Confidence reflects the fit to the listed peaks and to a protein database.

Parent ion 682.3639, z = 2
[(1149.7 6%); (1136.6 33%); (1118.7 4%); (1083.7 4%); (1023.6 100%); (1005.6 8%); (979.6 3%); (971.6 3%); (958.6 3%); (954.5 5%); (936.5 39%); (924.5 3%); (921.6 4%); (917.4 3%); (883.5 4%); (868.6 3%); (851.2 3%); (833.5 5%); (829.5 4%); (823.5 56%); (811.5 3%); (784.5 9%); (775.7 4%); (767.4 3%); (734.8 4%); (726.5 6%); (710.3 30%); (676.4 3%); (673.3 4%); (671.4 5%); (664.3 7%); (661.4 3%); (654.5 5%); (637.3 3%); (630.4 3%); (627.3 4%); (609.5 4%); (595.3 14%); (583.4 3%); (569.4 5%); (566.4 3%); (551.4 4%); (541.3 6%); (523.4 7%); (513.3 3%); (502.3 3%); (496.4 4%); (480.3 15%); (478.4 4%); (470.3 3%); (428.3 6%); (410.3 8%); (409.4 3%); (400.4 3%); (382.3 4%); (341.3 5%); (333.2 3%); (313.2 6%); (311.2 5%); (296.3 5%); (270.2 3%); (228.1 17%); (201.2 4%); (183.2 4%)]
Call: AGVLSLLDDFGTR
Assignment confidence: 0.99
Other possibilities: none close
Formula: C60H98N16O20
Calculated mass: 1362.7143 Da
Mass error: -0.8 ppm
Interpreted peaks: 333.2 is y3 +GTR; 480.3 is y4 +F; 595.3 is y5 +D; 710.3 is y6 +D; 823.5 is y7 +L; 936.5 is y8 +L; 1023.6 is y9 +S; 1136.6 is y10 +L; 228.1 is b3 +AGV; 341.3 is b4 +L; 428.3 is b5 +S; 541.3 is b6 +L; 654.5 is b7 +L; 1005.6 is y9-H2O; 1118.7 is y10-H2O; 410.3 is b5-H2O; 523.4 is b6-H2O; 313.2 is a4; 400.4 is a5; 513.3 is a6

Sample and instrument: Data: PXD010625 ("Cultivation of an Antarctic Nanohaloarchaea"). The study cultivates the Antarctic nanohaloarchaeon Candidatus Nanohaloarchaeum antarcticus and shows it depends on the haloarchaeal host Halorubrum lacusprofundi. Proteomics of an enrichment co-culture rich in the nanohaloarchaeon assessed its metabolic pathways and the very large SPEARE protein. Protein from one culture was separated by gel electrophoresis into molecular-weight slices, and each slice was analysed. Sample details: run type: fraction series; organism: Candidatus Nanohaloarchaeum antarcticus with Halorubrum lacusprofundi (enrichment co-culture); material: cells (whole cell protein extract); extract: SDS-PAGE gel slice, in-gel trypsin digest; fraction: gel slice 52-95 kDa. The digesting enzyme was trypsin. The instrument was Orbitrap Fusion Lumos. The fragment scans are low resolution (about ±0.5 m/z).